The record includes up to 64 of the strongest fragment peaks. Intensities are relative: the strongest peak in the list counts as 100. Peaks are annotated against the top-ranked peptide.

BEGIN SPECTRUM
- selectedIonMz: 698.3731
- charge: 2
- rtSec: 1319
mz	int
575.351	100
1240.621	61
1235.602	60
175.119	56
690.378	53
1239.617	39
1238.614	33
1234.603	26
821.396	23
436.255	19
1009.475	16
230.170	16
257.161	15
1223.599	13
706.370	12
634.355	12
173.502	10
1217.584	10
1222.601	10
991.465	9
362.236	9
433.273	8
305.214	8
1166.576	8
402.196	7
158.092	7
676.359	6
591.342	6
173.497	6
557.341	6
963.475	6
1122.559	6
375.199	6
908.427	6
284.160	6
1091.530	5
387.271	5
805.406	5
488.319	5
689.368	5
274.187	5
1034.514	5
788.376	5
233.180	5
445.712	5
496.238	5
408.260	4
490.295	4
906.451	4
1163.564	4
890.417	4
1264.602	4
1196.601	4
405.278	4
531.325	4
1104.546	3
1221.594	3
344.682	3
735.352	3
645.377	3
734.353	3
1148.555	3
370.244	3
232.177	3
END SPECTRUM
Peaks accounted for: 175.119 [y1]; 274.187 [y2]; 387.271 [y3]; 488.319 [y4]; 575.351 [y5]; 690.378 [y6]; 805.406 [y7]; 906.451 [y8]; 963.475 [y9]; 1034.514 [y10]; 362.236 [b1]; 433.273 [b2]; 490.295 [b3]; 591.342 [b4]; 706.370 [b5]; 821.396 [b6]; 908.427 [b7]; 1009.475 [b8]; 1122.559 [b9]; 158.092 [y1-NH3]; 257.161 [y2-NH3]; 370.244 [y3-NH3]; 557.341 [y5-H2O]; 788.376 [y7-NH3]; 890.417 [b7-H2O]; 991.465 [b8-H2O]; 1104.546 [b9-H2O]; 405.278 [a2]; 689.368 [precursor-H2O 2+]; 305.214 [intact tag]
Best candidate: [TMTpro]-GAGTDDSTLVR - high, 99%
Formula: C51[13C]7H99N15[15N]2O22
Precursor error: -0.7 ppm
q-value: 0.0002
Taxon: Rattus norvegicus
Neutral mass: 1394.732 Da
Residues whose order the peaks leave open: none

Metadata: The analysed material came from Rattus norvegicus. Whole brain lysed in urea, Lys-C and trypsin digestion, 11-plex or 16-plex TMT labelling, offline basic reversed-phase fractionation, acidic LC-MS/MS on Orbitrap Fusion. Sample conditions: material: whole brain. Digestion was done with trypsin. The instrument in this experiment was Orbitrap Fusion; ions were fragmented by HCD.